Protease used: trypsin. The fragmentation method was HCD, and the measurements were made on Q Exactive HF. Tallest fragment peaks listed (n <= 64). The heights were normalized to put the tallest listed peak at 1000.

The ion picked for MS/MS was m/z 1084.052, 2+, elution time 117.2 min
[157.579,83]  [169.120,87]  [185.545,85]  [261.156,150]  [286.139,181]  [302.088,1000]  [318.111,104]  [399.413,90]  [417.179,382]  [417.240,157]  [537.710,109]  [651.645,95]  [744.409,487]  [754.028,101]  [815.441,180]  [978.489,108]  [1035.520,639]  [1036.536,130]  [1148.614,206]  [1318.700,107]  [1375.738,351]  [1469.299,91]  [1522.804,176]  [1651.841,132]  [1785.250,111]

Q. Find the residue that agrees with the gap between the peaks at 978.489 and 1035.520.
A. Observed 57.031, residue mass 57.021, matched to glycine (G).

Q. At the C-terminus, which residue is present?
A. It is lysine (K).

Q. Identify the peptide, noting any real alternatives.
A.
1. VGEMVEFGGLLGYAPVMGVNK [confident]

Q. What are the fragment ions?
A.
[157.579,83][?]  [169.120,87][?]  [185.545,85][?]  [261.156,150][y2]  [286.139,181][b3]  [302.088,1000][?]  [318.111,104][internal GEM]  [399.413,90][?]  [417.179,382][b4]  [417.240,157][y4]  [537.710,109][?]  [651.645,95][?]  [744.409,487][y7]  [754.028,101][?]  [815.441,180][y8]  [978.489,108][y9]  [1035.520,639][y10]  [1036.536,130][?]  [1148.614,206][y11]  [1318.700,107][y13]  [1375.738,351][y14]  [1469.299,91][?]  [1522.804,176][y15]  [1651.841,132][y16]  [1785.250,111][?]

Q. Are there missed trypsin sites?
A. The peptide contains none.

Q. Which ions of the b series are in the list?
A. b3 and b4.

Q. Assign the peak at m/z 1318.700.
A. m/z: 1318.700 | Ion: y13 | Description: the last 13 residues (GLLGYAPVMGVNK), charge 1+

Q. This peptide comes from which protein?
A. UPF0210 protein BSQ49_00315 (BSQ49_00315, A0A3Q8CKZ9, Liquorilactobacillus hordei), residues 405 to 425.